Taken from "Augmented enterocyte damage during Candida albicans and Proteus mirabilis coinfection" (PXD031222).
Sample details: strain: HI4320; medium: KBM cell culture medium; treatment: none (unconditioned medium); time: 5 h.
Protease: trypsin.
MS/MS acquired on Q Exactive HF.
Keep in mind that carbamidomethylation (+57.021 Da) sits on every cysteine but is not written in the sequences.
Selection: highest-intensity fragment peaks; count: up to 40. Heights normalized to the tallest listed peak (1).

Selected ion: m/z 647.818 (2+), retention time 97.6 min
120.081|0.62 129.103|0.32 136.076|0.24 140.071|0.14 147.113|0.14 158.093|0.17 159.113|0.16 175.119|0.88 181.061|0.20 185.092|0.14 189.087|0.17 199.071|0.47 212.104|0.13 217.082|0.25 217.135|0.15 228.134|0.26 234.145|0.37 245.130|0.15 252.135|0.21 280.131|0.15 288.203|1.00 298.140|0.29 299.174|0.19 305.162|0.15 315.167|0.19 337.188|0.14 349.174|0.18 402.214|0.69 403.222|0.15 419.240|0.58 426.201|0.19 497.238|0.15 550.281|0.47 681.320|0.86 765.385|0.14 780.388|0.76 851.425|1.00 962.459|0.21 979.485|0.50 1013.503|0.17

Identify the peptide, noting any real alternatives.
ESVQAVMMPFR (prob. 99%)

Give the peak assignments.
y(1) 175.12 | y(3) 419.24 | y(4) 550.28 | y(5) 681.32 | y(6) 780.39 | y(7) 851.43 | y(8) 979.49 | b(2) 217.08 | y(1)-NH3 158.09 | y(2)-NH3 305.16 | y(3)-NH3 402.21 | y(8)-NH3 962.46 | b(2)-H2O 199.07 | b(3)-H2O 298.14 | b(4)-H2O 426.20 | b(5)-H2O 497.24 | a(2) 189.09 | PF-CO internal 217.14 | VQ internal 228.13 | PF internal 245.13 | VQA internal 299.17 | SVQ internal 315.17 | immonium F 120.08

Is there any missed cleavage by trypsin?
Zero.

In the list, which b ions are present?
b2.

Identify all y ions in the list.
y1, y3, y4, y5, y6, y7 and y8.

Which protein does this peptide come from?
Glutamine-dependent NAD(+) synthetase (nadE, B4EZV9, Proteus mirabilis), residues 305 to 315.